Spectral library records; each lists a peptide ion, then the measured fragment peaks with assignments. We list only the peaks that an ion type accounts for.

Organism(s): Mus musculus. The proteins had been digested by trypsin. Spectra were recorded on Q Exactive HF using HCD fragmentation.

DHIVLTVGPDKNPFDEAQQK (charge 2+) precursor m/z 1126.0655
129.102 : 10 y1-H2O
130.086 : 4 y1-NH3
147.112 : 11 y1
201.122 : 11 internal TV
225.097 : 9 a2
253.092 : 80 b2
257.159 : 5 y2-H2O
258.143 : 11 y2-NH3
338.181 : 3 a3
348.162 : 6 b3-H2O
366.176 : 100 b3
385.215 : 4 y3-H2O
386.203 : 6 y3-NH3
403.228 : 4 y3
437.249 : 3 a4
447.228 : 3 b4-H2O
465.244 : 62 b4
474.263 : 9 y4
578.332 : 23 b5
585.298 : 3 y5-H2O
603.306 : 16 y5
661.367 : 29 b6-H2O
679.375 : 15 b6
718.335 : 4 y6
760.431 : 16 b7-H2O
835.468 : 4 b8
943.468 : 3 y17++
962.450 : 23 y8
1076.496 : 4 y9
1117.568 : 4 p-NH3++
1204.582 : 12 y10
1289.668 : 3 b12
1416.665 : 14 y12
1456.664 : 4 y13-NH3
1473.698 : 28 y13
1572.736 : 11 y14
1673.799 : 14 y15
1786.880 : 5 y16
Estimated probability: 99%